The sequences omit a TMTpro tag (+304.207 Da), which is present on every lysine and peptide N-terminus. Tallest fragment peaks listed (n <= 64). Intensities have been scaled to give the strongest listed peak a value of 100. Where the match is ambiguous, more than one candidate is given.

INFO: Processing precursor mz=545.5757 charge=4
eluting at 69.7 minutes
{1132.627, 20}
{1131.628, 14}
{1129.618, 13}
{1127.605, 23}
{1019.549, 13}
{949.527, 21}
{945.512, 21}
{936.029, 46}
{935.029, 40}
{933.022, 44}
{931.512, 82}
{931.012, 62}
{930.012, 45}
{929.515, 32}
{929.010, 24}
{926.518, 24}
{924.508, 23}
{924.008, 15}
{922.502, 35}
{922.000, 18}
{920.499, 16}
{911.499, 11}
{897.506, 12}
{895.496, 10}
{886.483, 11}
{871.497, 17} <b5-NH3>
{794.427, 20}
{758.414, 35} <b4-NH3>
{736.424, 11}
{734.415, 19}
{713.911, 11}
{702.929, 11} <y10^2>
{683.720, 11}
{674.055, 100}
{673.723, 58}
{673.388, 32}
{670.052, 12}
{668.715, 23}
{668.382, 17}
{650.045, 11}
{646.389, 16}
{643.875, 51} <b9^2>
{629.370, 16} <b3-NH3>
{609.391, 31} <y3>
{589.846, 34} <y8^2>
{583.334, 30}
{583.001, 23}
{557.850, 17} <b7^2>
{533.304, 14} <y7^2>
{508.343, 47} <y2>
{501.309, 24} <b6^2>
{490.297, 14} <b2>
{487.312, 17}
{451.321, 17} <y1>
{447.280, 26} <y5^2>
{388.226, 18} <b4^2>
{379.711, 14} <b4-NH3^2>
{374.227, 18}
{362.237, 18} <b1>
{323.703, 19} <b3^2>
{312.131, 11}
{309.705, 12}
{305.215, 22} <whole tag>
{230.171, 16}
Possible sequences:
- GQRELIIGDRQTGK, almost certain
Molecular formula: C81[13C]14H165N25[15N]4O28 | Calculated monoisotopic mass: 2178.2730 Da | Precursor mass error: +0.3 ppm | Explained intensity: 28% | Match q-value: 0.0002

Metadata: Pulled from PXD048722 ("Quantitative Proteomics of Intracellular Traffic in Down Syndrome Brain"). The sample derives from Mus musculus. Experimental condition: strain: Ts65Dn x B6C3F1 offspring; material: cerebral cortex synaptic fraction; extract: Triton-insoluble synaptic fraction. Enzyme used for proteolysis: trypsin. Instrument = Orbitrap Fusion.